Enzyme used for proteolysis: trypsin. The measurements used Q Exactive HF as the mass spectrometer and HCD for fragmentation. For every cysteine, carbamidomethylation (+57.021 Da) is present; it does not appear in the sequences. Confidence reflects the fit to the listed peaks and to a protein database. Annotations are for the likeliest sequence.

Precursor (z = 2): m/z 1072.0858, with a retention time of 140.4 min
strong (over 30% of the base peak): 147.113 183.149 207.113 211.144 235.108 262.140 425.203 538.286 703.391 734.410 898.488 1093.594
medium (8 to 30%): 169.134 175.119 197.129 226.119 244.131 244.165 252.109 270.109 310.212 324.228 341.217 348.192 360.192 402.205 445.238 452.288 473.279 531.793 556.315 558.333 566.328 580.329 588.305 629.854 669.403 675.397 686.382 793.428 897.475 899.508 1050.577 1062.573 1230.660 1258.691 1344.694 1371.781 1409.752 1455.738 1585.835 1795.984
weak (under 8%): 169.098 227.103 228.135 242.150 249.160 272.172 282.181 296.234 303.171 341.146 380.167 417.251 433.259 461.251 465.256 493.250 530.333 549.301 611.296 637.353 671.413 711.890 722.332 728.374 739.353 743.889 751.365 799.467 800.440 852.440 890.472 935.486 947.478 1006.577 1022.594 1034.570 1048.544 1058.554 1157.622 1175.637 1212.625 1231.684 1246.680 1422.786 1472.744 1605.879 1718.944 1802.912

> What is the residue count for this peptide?
18 residues.

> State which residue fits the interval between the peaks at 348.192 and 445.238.
The gap comes to 97.046. The residue that fits is proline (P), residue mass 97.053.

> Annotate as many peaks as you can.
147.113: y_1 +K | 262.140: y_2 +D | 425.203: y_3 +Y | 538.286: y_4 +I | 637.353: y_5 +V | 734.410: y_6 +P | 897.475: y_7 +Y | 1093.594: y_9 +PV | 1230.660: y_10 +H | 1344.694: y_11 +N | 1472.744: y_12 +Q | 1585.835: y_13 +I | 793.428: y_13++ | 1795.984: y_15 +PI | 898.488: y_15++ | 235.108: b_2 +AY | 348.192: b_3 +L | 445.238: b_4 +P | 558.333: b_5 +I | 671.413: b_6 +I | 799.467: b_7 +Q | 1050.577: b_9 +NH | 1246.680: b_11 +PV | 1409.752: b_12 +Y | 1605.879: b_14 +PV | 1718.944: b_15 +I | 244.131: y_2-H2O | 1212.625: y_10-H2O | 1455.738: y_12-NH3 | 728.374: y_12-NH3++ | 207.113: a_2 | 417.251: a_4 | 530.333: a_5 | 169.134: int(PV-CO) | 183.149: int(LP-CO) | 197.129: int(PV) | 211.144: int(LP) | 242.150: int(IQ) | 252.109: int(NH) | 310.212: int(PVI) | 324.228: int(LPI) | 360.192: int(PVY) | 380.167: int(QNH) | 452.288: int(PIIQ) | 473.279: int(YPVI) | 493.250: int(IQNH) | 556.315: int(PVYPV) | 566.328: int(PIIQN) | 588.305: int(PVIYD) | 703.391: int(PIIQNH)

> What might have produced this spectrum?
AYLPIIQNHPVYPVIYDK (prob. 0.99)

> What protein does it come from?
Phenylalanine--tRNA ligase beta subunit (fars-3, Q19713, Caenorhabditis elegans), residues 210 to 227.

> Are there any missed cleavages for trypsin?
Zero missed sites.

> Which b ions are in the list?
b2, b3, b4, b5, b6, b7, b9, b11, b12, b14 and b15.